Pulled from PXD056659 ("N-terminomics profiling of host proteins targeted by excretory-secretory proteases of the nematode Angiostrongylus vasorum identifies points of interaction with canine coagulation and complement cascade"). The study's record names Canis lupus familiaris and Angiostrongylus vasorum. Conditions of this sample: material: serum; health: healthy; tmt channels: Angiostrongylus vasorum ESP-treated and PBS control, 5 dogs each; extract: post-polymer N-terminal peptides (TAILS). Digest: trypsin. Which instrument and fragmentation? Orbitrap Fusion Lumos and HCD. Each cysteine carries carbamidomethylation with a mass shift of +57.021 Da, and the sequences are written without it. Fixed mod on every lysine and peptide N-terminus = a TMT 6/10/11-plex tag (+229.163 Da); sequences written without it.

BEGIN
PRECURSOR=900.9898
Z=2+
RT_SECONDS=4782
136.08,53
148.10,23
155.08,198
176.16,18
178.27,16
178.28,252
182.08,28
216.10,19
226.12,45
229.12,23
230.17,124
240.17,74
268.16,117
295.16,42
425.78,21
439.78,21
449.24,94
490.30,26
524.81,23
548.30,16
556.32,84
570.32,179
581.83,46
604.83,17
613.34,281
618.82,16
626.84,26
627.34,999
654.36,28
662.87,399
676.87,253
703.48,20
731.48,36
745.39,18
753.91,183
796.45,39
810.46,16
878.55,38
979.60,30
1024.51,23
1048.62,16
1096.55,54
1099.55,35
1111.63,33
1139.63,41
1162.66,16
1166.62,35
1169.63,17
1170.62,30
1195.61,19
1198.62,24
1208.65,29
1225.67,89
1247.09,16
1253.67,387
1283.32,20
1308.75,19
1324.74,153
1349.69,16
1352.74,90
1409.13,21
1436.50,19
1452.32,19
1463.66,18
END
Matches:
* SGKFTCNVPGIY: 99%
Chemical formula: C76[13C]8H131N17[15N]2O22S; Monoisotopic mass: 1799.9646 Da; Precursor neutral mass: 1799.965 Da; Termini: one end was not made by the enzyme
Peak identities:
182.08  y1+
295.16  y2+
449.24  y4+
548.30  y5+
731.48  b3+
878.55  b4+
979.60  b5+
1139.63  b6+
570.32  b6++
1253.67  b7+
627.34  b7++
1352.74  b8+
676.87  b8++
753.91  b10++
810.46  b11++
618.82  b7-NH3++
745.39  b10-NH3++
703.48  a3+
1111.63  a6+
1225.67  a7+
1324.74  a8+
155.08  PG internal
268.16  PGI internal
136.08  Y immonium
230.17  tag ion